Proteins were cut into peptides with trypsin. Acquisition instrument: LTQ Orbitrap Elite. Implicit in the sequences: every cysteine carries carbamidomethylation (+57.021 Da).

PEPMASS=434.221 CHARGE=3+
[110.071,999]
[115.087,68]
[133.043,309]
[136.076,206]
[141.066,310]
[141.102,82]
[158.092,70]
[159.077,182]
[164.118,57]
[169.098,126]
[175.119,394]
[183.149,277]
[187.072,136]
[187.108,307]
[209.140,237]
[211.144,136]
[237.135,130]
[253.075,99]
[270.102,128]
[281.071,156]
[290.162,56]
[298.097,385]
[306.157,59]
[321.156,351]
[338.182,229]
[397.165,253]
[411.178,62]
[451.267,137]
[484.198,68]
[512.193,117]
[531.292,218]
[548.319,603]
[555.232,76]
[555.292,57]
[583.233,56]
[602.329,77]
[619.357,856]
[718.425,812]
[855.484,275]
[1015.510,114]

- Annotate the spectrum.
  m/z 175.119: y1 +R
m/z 338.182: y2 +Y
m/z 451.267: y3 +I
m/z 548.319: y4 +P
m/z 619.357: y5 +A
m/z 718.425: y6 +V
m/z 855.484: y7 +H
m/z 1015.510: y8 +C
m/z 187.072: b2 +AD
m/z 583.233: b5 +VCH
m/z 158.092: y1-NH3
m/z 321.156: y2-NH3
m/z 531.292: y4-NH3
m/z 602.329: y5-NH3
m/z 159.077: a2
m/z 555.232: a5
m/z 141.102: internal-AP-CO
m/z 169.098: internal-AP
m/z 183.149: internal-PI-CO
m/z 209.140: internal-HV-CO
m/z 211.144: internal-PI
m/z 237.135: internal-HV
m/z 270.102: internal-CH-CO
m/z 298.097: internal-CH
m/z 397.165: internal-VCH
m/z 512.193: internal-DVCH
m/z 110.071: imm(H)
m/z 133.043: imm(C(cam))
m/z 136.076: imm(Y)

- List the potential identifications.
  ADVCHVAPIYR (confidence 0.99)

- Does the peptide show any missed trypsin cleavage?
  None were missed.

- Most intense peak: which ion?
  The ion imm(H) accounts for m/z 110.071: the immonium ion of histidine.